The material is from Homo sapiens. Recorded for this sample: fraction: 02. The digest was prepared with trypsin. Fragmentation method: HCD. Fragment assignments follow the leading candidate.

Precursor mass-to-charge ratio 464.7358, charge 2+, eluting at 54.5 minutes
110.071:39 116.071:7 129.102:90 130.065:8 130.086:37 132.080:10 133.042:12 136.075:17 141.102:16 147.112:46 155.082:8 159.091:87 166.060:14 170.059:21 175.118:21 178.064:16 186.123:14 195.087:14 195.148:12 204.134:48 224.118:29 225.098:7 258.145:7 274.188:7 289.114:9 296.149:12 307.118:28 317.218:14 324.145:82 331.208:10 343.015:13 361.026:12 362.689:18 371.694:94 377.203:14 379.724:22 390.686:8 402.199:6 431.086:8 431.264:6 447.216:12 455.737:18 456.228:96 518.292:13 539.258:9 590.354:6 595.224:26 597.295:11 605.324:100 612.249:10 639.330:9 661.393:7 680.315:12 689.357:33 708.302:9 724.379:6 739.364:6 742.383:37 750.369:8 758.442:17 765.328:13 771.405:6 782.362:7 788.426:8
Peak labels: 147.112 (y1 +K) | 204.134 (y2 +G) | 317.218 (y3 +L) | 431.264 (y4 +N) | 518.292 (y5 +S) | 605.324 (y6 +S) | 742.383 (y7 +H) | 371.694 (y7²⁺) | 324.145 (b2 +WH) | 612.249 (b5 +SSN) | 782.362 (b7 +LG) | 129.102 (y1-H2O) | 130.086 (y1-NH3) | 186.123 (y2-H2O) | 724.379 (y7-H2O) | 362.689 (y7-H2O²⁺) | 595.224 (b5-NH3) | 708.302 (b6-NH3) | 765.328 (b7-NH3) | 296.149 (a2) | 225.098 (int(HS)) | 289.114 (int(SSN)) | 402.199 (int(SSNL)) | 110.071 (immonium H) | 159.091 (immonium W)
ID: WHSSNLGK - firm
Modifications: none; Chemical formula: C41H61N13O12; Theoretical neutral mass: 927.4563 Da; Precursor mass error: +0.8 ppm; Explained intensity: 58%; Bonds covered: 7 of 7; Protein: ADAM DEC1 (ADAMDEC1, O15204)